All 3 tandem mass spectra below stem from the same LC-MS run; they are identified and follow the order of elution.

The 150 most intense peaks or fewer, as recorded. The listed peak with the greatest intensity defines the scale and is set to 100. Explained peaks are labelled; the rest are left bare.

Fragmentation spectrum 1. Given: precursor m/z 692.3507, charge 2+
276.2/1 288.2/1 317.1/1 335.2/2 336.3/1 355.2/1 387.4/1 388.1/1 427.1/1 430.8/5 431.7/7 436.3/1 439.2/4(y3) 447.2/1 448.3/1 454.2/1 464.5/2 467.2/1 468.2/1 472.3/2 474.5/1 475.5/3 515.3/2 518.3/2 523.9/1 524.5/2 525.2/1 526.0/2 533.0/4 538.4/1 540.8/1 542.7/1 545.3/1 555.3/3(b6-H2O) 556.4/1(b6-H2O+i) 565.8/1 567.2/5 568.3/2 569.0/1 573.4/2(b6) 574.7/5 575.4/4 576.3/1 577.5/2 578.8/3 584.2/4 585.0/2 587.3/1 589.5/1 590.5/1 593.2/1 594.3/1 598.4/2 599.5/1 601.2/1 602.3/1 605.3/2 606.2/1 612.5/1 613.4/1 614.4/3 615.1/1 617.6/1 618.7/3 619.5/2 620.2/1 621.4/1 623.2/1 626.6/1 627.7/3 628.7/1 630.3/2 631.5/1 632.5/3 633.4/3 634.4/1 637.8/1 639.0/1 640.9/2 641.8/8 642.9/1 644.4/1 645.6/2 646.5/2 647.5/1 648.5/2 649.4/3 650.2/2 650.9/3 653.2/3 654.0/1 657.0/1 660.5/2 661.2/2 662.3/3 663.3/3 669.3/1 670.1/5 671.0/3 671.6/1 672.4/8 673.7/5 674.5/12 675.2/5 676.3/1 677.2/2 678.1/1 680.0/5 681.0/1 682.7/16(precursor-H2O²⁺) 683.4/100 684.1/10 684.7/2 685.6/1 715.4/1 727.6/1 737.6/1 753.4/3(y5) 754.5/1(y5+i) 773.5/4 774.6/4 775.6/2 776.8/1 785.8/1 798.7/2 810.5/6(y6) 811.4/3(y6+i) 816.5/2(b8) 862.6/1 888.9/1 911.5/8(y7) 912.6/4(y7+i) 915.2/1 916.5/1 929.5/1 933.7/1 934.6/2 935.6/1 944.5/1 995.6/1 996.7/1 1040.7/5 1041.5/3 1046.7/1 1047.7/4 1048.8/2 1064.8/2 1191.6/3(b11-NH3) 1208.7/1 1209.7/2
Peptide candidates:
  AGTLETGWQYTR at M+1: 0.90

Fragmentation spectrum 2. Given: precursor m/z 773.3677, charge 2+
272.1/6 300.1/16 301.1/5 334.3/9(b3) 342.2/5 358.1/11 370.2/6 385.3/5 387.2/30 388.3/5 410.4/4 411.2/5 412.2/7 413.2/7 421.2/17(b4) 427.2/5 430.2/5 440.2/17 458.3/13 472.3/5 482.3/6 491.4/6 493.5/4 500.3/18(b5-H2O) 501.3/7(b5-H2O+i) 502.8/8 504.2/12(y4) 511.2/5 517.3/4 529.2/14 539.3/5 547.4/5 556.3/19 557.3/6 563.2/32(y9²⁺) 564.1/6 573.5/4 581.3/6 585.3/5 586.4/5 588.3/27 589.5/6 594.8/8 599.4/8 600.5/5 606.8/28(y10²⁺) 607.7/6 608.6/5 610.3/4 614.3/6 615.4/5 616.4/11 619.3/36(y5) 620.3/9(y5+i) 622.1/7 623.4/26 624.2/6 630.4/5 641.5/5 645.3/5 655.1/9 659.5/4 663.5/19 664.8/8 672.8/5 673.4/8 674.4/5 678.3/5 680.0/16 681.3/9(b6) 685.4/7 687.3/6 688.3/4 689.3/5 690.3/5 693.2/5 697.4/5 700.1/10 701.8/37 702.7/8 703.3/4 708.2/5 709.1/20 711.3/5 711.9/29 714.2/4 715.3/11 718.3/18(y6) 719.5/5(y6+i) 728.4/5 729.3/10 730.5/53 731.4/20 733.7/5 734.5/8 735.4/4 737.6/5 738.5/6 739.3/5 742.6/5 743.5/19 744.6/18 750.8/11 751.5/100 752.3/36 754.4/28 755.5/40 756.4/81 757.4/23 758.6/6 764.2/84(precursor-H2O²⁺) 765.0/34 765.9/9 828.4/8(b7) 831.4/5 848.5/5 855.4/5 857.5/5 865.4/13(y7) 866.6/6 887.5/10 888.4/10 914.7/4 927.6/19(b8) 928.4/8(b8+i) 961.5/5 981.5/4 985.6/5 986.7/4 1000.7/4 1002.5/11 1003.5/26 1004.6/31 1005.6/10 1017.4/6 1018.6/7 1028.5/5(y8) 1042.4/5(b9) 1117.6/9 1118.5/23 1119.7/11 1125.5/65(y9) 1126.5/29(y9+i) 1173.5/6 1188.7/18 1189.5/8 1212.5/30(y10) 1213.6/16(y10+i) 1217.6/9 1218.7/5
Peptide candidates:
  GYISPYFVN(+0.98)NQDK: 0.95

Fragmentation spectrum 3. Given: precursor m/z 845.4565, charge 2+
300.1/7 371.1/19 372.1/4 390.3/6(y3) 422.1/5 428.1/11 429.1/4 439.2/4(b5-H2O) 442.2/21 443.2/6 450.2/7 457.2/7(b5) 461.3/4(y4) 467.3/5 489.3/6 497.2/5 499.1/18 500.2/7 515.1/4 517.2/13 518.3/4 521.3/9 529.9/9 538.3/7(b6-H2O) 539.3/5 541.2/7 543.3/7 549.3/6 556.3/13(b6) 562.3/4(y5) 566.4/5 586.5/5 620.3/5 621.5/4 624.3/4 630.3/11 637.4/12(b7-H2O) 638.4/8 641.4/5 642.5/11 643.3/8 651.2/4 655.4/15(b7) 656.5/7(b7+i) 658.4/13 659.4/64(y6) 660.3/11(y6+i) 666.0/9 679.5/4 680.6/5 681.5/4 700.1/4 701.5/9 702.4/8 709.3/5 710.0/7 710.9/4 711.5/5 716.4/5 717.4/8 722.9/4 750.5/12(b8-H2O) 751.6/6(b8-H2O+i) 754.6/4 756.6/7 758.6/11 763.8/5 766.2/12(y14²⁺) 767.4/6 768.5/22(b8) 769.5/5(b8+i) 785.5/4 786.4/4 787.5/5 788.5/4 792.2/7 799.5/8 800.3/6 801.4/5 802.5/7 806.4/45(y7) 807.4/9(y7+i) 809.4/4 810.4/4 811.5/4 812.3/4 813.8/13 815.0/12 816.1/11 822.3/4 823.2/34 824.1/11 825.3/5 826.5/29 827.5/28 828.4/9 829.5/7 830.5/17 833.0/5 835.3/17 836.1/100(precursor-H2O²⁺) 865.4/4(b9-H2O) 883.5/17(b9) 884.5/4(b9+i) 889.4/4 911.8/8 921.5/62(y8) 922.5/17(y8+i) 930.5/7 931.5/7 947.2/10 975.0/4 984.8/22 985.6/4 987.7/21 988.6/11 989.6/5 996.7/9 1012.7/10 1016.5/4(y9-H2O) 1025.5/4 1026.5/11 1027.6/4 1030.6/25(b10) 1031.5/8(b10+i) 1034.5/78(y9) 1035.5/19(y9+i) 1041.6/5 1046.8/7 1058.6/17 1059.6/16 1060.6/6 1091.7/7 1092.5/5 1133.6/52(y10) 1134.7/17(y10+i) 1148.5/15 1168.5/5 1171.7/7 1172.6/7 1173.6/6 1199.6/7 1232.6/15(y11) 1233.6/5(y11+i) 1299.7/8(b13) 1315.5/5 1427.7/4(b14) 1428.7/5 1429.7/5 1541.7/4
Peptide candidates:
  ASLGQVVIDFPTAQSR at M+1: 0.99

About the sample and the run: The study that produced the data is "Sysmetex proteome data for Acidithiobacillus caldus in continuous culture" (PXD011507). The sample originates from Acidithiobacillus caldus. The sample: strain: DSM 8584; genome: GCF_000175575.2; setting: axenic continuous culture, 38 °C; medium: Mackintosh basal salt medium with 5 mM potassium tetrathionate, pH 2.0. The digesting enzyme was trypsin. Fragmentation was carried out by CID, with LTQ Orbitrap Elite as the instrument. Fragments were measured at unit resolution, so match them within 0.5 m/z.